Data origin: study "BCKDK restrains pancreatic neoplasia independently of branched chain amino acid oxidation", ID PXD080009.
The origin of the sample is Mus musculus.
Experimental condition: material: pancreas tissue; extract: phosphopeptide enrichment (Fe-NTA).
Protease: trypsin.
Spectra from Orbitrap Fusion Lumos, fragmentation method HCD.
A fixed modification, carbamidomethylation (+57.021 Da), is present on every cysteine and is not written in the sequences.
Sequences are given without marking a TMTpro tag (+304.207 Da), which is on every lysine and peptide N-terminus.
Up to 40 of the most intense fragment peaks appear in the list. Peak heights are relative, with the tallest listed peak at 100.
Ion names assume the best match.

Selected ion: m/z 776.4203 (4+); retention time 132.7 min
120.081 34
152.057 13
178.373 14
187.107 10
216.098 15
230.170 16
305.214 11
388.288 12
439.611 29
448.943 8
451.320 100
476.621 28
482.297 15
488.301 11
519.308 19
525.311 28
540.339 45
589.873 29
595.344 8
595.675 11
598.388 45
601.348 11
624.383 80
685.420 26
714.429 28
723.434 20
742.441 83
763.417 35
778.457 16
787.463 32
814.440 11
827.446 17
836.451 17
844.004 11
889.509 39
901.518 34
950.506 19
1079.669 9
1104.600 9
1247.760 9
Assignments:
* 451.320 = y1 +K
* 598.388 = y2 +F
* 685.420 = y3 +S
* 742.441 = y4 +G
* 889.509 = y5 +F
* 1104.600 = y7 +SQ
* 1079.669 = b5
* 540.339 = b5++
* 589.873 = b6++ +V
* 836.451 = b10++
* 950.506 = b12++ +ID
* 1247.760 = b7-H3PO4
* 624.383 = b7-H3PO4++
* 723.434 = b9-H3PO4++
* 763.417 = b9-H2O++
* 787.463 = b10-H3PO4++
* 827.446 = b10-H2O++
* 844.004 = b11-H3PO4++
* 901.518 = b12-H3PO4++
* 187.107 = internal VS
* 216.098 = internal SQ
* 120.081 = immonium F
* 305.214 = cleaved tag
Best hit: KLGGDVS[Phospho]PTQIDVSQFGSFK [99%]
Modifications: phosphorylation on S7
Elemental formula: C118[13C]21H224N27[15N]6O43P
Precursor error: -3.2 ppm
Taxon: Mus musculus
Precursor neutral mass: 3101.652 Da
Residues the ladder does not order: K1-D5, S7-Q10, I11-D12, S14-Q15